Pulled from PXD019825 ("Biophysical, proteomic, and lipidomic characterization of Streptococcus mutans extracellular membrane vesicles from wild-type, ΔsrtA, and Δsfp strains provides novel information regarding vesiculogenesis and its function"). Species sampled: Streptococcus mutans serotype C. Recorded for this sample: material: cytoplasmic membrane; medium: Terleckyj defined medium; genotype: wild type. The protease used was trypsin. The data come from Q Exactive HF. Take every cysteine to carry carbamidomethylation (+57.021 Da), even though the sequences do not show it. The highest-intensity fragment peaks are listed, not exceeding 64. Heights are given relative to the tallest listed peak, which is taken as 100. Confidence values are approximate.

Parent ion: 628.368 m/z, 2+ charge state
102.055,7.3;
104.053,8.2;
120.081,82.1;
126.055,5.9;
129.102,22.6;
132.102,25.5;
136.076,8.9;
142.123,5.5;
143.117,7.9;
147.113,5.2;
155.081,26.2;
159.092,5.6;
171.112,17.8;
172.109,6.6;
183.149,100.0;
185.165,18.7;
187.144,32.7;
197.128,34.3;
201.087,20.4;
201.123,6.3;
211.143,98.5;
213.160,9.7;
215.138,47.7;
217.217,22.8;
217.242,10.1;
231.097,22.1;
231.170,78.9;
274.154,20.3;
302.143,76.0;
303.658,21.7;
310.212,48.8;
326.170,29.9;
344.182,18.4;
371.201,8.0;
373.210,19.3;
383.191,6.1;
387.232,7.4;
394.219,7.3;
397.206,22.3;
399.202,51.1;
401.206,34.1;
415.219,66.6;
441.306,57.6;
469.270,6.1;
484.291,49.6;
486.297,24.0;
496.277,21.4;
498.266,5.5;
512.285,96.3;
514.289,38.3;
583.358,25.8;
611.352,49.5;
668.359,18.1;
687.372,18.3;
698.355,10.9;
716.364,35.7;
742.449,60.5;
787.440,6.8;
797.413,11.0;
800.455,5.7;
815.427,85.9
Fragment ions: imm. E (102.055), imm. F (120.081), y1 (132.102), internal AV-CO (143.117), internal PG (155.081), internal AV (171.112), internal PI-CO (183.149), a2 (187.144), b2-H2O (197.128), internal EA (201.087), internal PI (211.143), y2-H2O (213.160), b2 (215.138), internal TE (231.097), y2 (231.170), internal PIV (310.212), b3-H2O (326.170), b3 (344.182), b4-H2O (397.206), internal PGFP (399.202), b4 (415.219), y4 (441.306), b5-H2O (496.277), internal PGFPI (512.285), b5 (514.289), internal PGFPIV (611.352), b7 (668.359), y7 (742.449), b8-H2O (797.413), b8 (815.427)
Hits:
- LTEAVPGFPIVL (prob. 99%)
Formula: C61H98N12O16; Monoisotopic mass: 1254.7224 Da; Bonds covered: 8 of 11; From protein: Fructose-bisphosphate aldolase (fbaA, Q8DWG0); Position in protein: 196-207; Taxon: Streptococcus mutans; Measured neutral mass: 1254.721 Da; Order not fixed by the main ion series: L1-T2, P6-G7, P9-I10